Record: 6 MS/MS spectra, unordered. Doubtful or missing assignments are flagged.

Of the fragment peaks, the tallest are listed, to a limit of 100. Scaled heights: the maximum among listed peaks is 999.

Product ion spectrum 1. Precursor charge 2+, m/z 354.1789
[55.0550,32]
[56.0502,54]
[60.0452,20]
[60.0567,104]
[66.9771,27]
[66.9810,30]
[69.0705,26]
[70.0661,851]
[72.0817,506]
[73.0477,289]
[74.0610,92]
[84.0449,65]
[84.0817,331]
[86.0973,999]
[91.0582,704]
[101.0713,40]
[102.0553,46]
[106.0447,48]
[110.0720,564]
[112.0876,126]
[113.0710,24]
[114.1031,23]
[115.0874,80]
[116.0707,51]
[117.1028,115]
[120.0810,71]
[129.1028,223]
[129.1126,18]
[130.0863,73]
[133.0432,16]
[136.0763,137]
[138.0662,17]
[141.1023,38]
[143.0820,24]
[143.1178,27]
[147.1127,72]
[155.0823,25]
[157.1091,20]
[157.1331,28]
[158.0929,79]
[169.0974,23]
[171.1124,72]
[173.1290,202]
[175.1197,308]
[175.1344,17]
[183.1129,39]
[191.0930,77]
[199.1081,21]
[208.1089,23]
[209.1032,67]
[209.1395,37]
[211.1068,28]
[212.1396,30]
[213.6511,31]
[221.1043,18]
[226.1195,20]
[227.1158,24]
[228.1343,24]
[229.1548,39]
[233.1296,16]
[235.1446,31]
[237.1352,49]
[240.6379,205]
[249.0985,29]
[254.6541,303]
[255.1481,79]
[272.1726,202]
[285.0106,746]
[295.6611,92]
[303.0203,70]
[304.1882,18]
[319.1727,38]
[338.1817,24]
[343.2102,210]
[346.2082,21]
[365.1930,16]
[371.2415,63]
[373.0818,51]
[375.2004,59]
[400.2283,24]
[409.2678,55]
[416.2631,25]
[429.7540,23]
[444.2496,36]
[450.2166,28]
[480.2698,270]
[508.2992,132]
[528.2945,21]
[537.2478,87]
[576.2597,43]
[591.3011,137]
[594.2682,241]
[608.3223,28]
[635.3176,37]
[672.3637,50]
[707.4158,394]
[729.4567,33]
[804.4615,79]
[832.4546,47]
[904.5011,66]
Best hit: IGSMGSR
Estimated probability: 0.70
Next best: other [0.30]
Annotated peaks:
m/z 175.1197: y1 +R
m/z 319.1727: y3 +GS
m/z 450.2166: y4 +M
m/z 537.2478: y5 +S
m/z 594.2682: y6 +G
m/z 171.1124: b2 +IG
m/z 157.1091: y1-H2O
m/z 158.0929: y1-NH3
m/z 576.2597: y6-H2O
m/z 143.1178: a2
m/z 60.0452: immonium S
m/z 86.0973: immonium L/I
m/z 112.0876: immonium R-NH3
m/z 129.1126: immonium R

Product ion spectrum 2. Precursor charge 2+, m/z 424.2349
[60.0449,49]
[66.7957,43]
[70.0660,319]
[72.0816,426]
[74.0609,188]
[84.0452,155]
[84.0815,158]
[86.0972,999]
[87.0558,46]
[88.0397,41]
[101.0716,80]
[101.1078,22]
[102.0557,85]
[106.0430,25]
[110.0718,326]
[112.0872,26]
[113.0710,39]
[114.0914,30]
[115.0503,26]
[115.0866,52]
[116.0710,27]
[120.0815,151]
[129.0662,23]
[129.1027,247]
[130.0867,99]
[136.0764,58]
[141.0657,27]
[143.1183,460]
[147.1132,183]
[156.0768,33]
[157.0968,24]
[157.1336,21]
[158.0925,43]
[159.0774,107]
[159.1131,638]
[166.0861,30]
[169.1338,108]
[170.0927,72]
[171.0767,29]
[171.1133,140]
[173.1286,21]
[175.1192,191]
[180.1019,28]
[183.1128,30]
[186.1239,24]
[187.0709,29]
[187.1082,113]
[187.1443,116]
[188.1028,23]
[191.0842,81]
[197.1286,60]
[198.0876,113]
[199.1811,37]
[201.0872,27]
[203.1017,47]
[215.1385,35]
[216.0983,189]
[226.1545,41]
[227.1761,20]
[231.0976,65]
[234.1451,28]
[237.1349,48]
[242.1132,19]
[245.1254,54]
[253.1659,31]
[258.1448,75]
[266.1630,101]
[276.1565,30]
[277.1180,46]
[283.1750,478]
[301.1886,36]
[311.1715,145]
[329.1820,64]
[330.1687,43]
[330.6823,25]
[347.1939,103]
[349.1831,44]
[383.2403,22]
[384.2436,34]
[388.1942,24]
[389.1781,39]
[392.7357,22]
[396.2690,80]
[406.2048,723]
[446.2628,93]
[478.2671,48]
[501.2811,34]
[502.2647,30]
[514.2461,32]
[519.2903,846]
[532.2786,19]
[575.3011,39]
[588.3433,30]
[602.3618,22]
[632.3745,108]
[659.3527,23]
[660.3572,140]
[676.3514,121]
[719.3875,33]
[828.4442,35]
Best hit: GGTILGSSR
Estimated probability: 0.95
Annotated peaks:
m/z 175.1192: y1 +R
m/z 349.1831: y3 +SS
m/z 406.2048: y4 +G
m/z 519.2903: y5 +L
m/z 632.3745: y6 +I
m/z 115.0503: b2 +GG
m/z 216.0983: b3 +T
m/z 329.1820: b4 +I
m/z 158.0925: y1-NH3
m/z 245.1254: y2-NH3
m/z 388.1942: y4-H2O
m/z 389.1781: y4-NH3
m/z 501.2811: y5-H2O
m/z 502.2647: y5-NH3
m/z 198.0876: b3-H2O
m/z 311.1715: b4-H2O
m/z 87.0558: a2
m/z 188.1028: a3
m/z 301.1886: a4
m/z 258.1448: internal-LGS
m/z 60.0449: immonium S
m/z 74.0609: immonium T
m/z 86.0972: immonium L/I
m/z 112.0872: immonium R-NH3

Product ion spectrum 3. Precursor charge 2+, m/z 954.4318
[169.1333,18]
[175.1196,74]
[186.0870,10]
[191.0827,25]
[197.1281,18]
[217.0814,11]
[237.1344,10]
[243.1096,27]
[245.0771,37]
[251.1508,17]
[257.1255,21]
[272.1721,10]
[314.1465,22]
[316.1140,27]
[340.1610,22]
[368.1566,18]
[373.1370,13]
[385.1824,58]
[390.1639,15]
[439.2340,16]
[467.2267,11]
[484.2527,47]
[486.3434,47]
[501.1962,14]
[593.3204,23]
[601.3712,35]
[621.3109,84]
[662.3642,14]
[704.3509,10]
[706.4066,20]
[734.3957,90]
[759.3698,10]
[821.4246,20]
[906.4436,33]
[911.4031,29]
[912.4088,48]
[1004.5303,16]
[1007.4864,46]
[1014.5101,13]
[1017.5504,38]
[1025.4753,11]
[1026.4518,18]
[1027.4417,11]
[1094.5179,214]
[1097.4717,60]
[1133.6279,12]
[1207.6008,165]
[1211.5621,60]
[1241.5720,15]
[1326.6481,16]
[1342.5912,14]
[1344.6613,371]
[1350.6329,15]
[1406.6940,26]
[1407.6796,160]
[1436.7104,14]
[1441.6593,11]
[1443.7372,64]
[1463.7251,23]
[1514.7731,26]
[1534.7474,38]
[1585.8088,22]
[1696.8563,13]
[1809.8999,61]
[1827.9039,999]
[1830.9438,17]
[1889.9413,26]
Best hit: no peptide assigned

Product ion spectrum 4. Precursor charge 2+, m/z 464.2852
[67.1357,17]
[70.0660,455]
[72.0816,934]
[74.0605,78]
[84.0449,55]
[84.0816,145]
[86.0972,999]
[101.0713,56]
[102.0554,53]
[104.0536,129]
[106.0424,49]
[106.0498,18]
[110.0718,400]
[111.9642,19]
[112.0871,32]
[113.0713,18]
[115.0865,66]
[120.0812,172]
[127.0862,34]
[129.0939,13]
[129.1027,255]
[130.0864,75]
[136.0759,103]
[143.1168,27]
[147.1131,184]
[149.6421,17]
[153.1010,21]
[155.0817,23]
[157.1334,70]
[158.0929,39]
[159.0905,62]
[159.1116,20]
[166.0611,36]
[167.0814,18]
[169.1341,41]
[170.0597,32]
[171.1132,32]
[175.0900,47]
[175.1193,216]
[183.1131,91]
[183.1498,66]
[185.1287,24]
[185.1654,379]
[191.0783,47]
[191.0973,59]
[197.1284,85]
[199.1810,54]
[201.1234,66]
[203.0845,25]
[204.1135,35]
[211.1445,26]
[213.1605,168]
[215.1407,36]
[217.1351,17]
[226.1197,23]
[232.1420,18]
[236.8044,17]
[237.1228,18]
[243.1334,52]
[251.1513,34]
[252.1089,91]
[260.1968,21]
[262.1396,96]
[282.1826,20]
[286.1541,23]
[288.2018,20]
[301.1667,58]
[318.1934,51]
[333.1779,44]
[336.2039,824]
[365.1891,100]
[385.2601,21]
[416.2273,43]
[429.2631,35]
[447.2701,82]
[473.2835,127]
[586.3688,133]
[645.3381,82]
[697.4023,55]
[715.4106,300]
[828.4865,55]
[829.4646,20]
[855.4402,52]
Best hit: none found

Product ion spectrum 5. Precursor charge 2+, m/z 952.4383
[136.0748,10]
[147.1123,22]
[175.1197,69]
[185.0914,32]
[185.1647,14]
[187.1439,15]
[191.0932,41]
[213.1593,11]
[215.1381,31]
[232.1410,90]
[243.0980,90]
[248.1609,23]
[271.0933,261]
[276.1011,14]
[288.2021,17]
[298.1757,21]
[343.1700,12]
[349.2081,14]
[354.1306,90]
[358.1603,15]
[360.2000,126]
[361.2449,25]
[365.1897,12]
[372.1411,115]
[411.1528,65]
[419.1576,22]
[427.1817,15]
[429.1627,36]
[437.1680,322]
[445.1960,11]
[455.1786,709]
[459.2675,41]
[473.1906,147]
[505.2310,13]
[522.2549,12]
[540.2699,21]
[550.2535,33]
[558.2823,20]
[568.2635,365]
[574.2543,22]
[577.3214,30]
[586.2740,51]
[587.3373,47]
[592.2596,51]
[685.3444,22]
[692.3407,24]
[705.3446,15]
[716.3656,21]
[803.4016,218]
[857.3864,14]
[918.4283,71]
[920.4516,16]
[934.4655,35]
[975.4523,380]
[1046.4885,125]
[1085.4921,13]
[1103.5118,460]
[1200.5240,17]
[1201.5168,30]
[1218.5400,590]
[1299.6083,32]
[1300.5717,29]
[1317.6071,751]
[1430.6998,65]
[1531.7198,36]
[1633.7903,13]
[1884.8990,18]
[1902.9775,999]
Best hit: none found

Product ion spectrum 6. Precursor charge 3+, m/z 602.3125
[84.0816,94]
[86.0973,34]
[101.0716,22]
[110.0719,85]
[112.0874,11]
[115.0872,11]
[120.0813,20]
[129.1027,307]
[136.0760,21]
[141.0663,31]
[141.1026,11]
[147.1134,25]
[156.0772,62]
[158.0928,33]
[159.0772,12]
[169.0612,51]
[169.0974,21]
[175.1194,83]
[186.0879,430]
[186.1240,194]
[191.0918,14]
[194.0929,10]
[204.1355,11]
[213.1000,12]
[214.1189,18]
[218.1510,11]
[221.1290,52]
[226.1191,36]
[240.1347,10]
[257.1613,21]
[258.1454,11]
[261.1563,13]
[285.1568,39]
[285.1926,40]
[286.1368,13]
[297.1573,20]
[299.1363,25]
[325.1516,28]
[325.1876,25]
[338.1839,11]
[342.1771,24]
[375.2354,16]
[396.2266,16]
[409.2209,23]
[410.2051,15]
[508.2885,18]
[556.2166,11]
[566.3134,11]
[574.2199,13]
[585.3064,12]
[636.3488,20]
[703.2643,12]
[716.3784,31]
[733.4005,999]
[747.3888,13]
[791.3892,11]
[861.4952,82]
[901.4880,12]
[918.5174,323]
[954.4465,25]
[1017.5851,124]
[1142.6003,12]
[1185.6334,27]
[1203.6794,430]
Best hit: unknown

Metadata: Species sampled: Streptomyces rimosus subsp. rimosus. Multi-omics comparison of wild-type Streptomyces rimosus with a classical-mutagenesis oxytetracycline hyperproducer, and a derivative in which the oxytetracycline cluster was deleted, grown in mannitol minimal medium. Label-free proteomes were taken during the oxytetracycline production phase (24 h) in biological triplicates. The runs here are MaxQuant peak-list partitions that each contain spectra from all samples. Digestion enzyme: trypsin. Measurements were performed with Q Exactive HF as the instrument. The software merged each recognised isotope cluster into one peak at charge 1.